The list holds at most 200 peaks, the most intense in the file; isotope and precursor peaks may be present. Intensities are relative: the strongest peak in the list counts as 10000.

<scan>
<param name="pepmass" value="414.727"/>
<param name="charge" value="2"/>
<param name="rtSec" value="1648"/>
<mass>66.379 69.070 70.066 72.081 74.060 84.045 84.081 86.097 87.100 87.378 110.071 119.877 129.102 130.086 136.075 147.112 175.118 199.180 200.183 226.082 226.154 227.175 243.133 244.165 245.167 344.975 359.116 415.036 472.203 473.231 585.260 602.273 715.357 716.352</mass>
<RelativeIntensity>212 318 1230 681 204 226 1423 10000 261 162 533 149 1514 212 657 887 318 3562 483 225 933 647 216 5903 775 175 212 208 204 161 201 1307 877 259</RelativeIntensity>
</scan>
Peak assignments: 147.112 = y1 +K; 244.165 = y2 +P; 473.231 = y4 +ND; 602.273 = y5 +E; 715.357 = y6 +I; 227.175 = b2 +II; 129.102 = y1-H2O; 130.086 = y1-NH3; 226.154 = y2-H2O; 199.180 = a2; 243.133 = IE internal; 359.116 = END internal; 472.203 = IEND internal; 70.066 = immonium P; 84.045 = immonium E-H2O; 84.081 = immonium K-NH3; 86.097 = immonium L/I; 87.100 = immonium L/I 13C; 200.183 = a2 13C; 245.167 = y2 13C
Sequences that fit:
1. IIENDPK, high
Modifications: none | Chemical formula: C36H61N9O13 | Calculated monoisotopic mass: 827.4389 Da | Explained intensity: 88% | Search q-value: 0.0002 | Source protein: Quinidine resistance protein 2 (QDR2, P40474) | Protein positions: 395-401 | Taxon: Saccharomyces cerevisiae | Measured neutral mass: 827.439 Da

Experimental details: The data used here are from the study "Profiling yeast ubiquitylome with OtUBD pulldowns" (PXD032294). The biological source of the sample is Saccharomyces cerevisiae. The sample: material: whole cell lysate, affinity pulldown eluate; medium: YPD; time: mid-exponential phase. Cleavage enzyme: trypsin. Which instrument? Q Exactive.